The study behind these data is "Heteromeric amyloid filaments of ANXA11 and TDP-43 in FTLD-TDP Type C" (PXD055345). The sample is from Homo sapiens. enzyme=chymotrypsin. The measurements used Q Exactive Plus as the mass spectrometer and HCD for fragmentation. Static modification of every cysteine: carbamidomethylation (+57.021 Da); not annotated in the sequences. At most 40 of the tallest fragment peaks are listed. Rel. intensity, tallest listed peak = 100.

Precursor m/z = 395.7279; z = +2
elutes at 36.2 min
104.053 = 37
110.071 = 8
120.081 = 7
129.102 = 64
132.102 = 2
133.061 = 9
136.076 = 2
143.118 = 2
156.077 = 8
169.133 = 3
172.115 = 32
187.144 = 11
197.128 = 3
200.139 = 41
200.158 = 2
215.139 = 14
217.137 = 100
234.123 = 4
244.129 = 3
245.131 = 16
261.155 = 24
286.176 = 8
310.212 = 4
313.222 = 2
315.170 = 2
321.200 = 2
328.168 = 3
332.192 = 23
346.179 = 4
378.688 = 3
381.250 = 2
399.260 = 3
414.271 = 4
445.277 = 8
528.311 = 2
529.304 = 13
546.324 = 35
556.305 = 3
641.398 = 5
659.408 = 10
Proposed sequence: MLTLAKN (confidence 99%)
Modified residues: none
Calculated monoisotopic mass: 789.4419 Da
Precursor error: -0.8 ppm
Explained intensity: 70%
Observed mass: 789.441 Da
Residues whose order the peaks leave open: none
Annotated peaks: y1 133.061 | y2 261.155 | y3 332.192 | y4 445.277 | y5 546.324 | y6 659.408 | b2 245.131 | b3 346.179 | y2-NH3 244.129 | y5-H2O 528.311 | y6-H2O 641.398 | y6-H2O++ 321.200 | b3-H2O 328.168 | a2 217.137 | int LT-CO 187.144 | int LT-H2O 197.128 | int AK 200.139 | int LT 215.139 | int TLA 286.176 | int LAK 313.222 | int LTLA 399.260 | int TLAK 414.271 | imm(M) 104.053